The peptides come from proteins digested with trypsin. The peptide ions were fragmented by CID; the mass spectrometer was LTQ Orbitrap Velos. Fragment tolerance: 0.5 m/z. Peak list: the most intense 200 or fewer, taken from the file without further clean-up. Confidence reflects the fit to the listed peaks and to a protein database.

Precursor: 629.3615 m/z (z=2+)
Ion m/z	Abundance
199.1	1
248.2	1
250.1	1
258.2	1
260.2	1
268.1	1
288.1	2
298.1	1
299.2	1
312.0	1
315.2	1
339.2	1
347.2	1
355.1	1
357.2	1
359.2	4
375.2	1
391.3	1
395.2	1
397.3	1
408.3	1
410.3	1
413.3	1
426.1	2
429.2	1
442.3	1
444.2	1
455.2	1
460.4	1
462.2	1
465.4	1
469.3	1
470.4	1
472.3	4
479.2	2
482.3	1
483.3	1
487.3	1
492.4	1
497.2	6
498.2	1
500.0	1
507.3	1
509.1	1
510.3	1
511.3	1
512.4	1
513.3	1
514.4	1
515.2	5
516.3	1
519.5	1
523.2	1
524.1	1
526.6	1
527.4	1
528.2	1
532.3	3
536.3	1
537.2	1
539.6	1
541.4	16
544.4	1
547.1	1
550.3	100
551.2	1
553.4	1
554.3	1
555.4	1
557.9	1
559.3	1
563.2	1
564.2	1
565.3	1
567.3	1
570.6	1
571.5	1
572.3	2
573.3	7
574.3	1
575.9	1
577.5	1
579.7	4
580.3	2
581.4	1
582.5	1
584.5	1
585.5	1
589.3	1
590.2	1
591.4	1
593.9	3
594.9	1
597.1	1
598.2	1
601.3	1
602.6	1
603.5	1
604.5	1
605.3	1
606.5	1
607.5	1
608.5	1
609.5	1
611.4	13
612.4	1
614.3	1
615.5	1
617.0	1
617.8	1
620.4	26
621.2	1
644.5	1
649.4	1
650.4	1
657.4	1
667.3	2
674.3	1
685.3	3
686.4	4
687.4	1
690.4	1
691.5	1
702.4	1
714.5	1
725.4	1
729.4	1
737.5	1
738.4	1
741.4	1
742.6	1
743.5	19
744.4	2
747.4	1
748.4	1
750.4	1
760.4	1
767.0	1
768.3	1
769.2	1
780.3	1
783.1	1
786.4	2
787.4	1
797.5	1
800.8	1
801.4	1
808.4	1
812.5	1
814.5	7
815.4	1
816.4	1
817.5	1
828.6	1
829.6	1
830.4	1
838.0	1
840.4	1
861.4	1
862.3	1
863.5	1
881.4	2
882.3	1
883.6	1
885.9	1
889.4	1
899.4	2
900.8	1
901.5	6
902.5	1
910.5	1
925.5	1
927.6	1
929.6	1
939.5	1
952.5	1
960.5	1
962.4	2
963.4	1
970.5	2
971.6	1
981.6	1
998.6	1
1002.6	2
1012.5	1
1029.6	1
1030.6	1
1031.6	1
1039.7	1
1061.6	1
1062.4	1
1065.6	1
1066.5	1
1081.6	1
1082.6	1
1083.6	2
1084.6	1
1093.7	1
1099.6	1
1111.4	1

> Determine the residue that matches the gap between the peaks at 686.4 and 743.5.
Gap 57.1: glycine (G), residue mass 57.0.

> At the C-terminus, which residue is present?
That is arginine (R).

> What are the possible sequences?
ASPTSAGLTLAIR
Confidence: 99%
Other possibilities: none close

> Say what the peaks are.
* 359.2 = y3
* 472.3 = y4
* 573.3 = y5
* 686.4 = y6
* 743.5 = y7
* 814.5 = y8
* 901.5 = y9
* 550.3 = y11²⁺
* 593.9 = y12²⁺
* 515.2 = b6
* 685.3 = b8
* 899.4 = b10
* 970.5 = b11
* 541.4 = y11-H2O²⁺
* 497.2 = b6-H2O
* 667.3 = b8-H2O
* 881.4 = b10-H2O
* 620.4 = parent-H2O²⁺
* 498.2 = b6-H2O isotope
* 516.3 = b6 isotope
* 574.3 = y5 isotope
* 687.4 = y6 isotope
* 744.4 = y7 isotope
* 815.4 = y8 isotope
* 882.3 = b10-H2O isotope
* 902.5 = y9 isotope
* 971.6 = b11 isotope

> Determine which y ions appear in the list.
y3, y4, y5, y6, y7, y8, y9, y11 and y12.

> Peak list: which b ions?
b6, b8, b10 and b11.